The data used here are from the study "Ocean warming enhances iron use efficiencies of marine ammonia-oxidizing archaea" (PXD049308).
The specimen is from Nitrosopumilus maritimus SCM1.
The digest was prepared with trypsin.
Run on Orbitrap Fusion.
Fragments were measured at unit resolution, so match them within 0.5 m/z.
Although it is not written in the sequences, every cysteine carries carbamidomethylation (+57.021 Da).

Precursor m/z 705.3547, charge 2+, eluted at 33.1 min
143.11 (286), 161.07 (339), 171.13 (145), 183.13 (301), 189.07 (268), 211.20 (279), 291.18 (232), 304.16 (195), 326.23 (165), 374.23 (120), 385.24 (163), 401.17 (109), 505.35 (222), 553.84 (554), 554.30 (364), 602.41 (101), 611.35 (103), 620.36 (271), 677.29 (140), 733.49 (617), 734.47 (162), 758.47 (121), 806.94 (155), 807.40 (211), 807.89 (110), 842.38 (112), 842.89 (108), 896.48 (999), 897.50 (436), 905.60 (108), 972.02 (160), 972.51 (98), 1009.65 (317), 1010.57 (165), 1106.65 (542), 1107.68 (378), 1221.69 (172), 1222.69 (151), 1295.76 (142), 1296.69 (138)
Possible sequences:
#1 GMDPLYLDTISGK (0.99)
Chemical formula: C62H100N14O21S
Mass error: +2.9 ppm
Cleavages seen: 8 of 12
Source protein: N-acylneuraminate-9-phosphate synthase (Nmar_0131, A9A1R0)
Location: 323-335
Protein's organism: Nitrosopumilus maritimus
Labelled peaks:
161.07 a2
171.13 b2-H2O
189.07 b2
291.18 y3
304.16 b3
401.17 b4
505.35 y5
553.84 y10++
602.41 y6-H2O or y11-H2O++
611.35 y11++
620.36 y6
677.29 b6
733.49 y7
734.47 y7 iso1
896.48 y8
897.50 y8 iso1
1009.65 y9
1010.57 y9 iso1
1106.65 y10
1107.68 y10 iso1
1221.69 y11
1222.69 y11 iso1